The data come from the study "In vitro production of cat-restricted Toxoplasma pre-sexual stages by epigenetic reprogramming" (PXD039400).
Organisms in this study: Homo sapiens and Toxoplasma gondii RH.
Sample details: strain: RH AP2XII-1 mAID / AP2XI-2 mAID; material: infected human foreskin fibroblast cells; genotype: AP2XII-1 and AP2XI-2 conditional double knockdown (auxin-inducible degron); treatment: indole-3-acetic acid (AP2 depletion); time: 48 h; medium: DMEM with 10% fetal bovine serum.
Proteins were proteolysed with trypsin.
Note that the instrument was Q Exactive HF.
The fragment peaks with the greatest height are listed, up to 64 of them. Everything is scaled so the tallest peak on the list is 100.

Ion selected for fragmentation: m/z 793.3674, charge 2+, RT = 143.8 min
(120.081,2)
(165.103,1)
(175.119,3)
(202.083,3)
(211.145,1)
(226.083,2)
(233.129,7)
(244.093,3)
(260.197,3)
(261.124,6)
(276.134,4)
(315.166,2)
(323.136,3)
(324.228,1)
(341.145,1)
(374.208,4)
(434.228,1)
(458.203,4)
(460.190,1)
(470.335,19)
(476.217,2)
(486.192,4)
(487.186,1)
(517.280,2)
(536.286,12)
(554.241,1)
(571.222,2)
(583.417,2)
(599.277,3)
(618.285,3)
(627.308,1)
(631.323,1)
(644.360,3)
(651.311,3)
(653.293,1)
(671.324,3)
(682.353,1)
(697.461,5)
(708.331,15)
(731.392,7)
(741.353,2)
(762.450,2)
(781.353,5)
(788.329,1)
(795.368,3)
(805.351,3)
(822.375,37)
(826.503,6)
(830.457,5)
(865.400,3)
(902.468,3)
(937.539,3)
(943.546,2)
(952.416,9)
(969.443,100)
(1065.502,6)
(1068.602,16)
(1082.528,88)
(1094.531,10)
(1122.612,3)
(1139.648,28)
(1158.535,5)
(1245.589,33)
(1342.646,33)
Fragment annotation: 175.119 -> y1 | 536.286 -> y4 | 651.311 -> y5 | 708.331 -> y6 | 822.375 -> y7 | 969.443 -> y8 | 1082.528 -> y9 | 1245.589 -> y10 | 1342.646 -> y11 | 244.093 -> b2 | 341.145 -> b3 | 805.351 -> y7-NH3 | 952.416 -> y8-NH3 | 476.217 -> y8-H2O²⁺ | 1065.502 -> y9-NH3 | 226.083 -> b2-H2O | 323.136 -> b3-H2O | 487.186 -> b4-NH3 | 599.277 -> b5-H2O | 233.129 -> internal-PY-CO | 261.124 -> internal-PY | 374.208 -> internal-PYL | 120.081 -> Imm-F
Possible peptides:
#1 ENPYLFNGDFVDR 99%
Mods: none
Calculated monoisotopic mass: 1584.7209 Da
Precursor mass error: -0.4 ppm
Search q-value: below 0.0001
Precursor neutral mass: 1584.720 Da
Residues the ladder does not order: E1-N2, F10-D12